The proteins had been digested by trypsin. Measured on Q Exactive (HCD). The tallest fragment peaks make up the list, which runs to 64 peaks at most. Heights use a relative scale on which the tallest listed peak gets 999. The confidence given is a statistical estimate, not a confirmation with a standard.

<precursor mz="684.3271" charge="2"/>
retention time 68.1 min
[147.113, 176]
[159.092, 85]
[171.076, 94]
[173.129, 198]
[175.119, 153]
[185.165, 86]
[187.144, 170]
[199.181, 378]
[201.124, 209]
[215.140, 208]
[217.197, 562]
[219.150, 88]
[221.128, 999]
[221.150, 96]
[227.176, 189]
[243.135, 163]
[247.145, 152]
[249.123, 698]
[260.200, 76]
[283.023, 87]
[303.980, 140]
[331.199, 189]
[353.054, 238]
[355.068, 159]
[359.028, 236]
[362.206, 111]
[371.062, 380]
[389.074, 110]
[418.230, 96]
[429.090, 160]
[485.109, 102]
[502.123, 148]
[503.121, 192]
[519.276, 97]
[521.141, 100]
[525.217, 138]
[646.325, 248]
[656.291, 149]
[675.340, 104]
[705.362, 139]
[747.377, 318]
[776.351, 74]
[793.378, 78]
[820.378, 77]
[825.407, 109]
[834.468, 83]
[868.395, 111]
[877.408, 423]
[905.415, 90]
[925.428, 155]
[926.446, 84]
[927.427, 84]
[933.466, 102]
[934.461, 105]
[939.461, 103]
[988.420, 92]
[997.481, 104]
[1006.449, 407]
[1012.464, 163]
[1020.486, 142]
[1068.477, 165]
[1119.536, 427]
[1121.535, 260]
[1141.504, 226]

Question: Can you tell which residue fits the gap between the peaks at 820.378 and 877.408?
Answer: A difference of 57.030 is observed; it matches glycine (G), residue mass 57.021.

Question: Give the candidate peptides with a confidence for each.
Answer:
1. TFLEGDWTSPSK (99%)

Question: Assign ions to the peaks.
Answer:
221.128	a2
249.123	b2
1119.536	y10
877.408	y8
1006.449	y9
331.199	y3
147.113	y1
705.362	y6
362.206	b3
519.276	y5
418.230	y4
988.420	y9-H2O
159.092	imm. W
820.378	y7

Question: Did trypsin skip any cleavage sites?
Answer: The peptide contains none.

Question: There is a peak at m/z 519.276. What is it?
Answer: Peak at m/z 519.276, assigned y5: the last 5 residues (TSPSK), charge 1+.

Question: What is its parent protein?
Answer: Putative RNA-binding protein 15B (RBM15B, F6RM04), residues 549 to 560.

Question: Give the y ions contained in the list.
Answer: y1, y3, y4, y5, y6, y7, y8, y9 and y10.